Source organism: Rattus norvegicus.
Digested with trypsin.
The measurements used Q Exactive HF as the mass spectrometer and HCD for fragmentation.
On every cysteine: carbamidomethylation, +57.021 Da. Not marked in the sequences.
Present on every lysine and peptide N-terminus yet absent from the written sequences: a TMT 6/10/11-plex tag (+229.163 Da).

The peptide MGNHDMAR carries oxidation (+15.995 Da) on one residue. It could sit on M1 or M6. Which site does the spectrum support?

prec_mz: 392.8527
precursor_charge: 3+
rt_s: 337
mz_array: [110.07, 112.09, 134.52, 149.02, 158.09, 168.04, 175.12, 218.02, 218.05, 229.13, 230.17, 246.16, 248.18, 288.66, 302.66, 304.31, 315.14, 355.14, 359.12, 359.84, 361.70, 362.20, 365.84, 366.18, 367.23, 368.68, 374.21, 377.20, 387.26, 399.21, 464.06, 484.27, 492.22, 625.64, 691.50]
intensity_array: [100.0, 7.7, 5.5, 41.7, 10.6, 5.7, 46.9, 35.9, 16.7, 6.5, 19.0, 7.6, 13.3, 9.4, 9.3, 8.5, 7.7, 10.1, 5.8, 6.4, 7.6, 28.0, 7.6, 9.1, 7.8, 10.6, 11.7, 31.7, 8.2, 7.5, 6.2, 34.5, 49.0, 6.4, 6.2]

The site is M1, that is, M(+15.99)GNHDMAR. y5 2+ at 315.14 and y4 at 492.22 can be matched with the modification on M1, but not with it on M6.

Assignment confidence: 0.98
Ion assignments:
| m/z | ion |
|---|---|
| 175.12 | y1 |
| 246.16 | y2 |
| 492.22 | y4 |
| 315.14 | y5 2+ |
| 158.09 | y1-NH3 |
| 229.13 | y2-NH3 |
| 484.27 | b3-CH4SO |
| 110.07 | imm(H) |
| 112.09 | imm(R-NH3) |
| 230.17 | cleaved tag |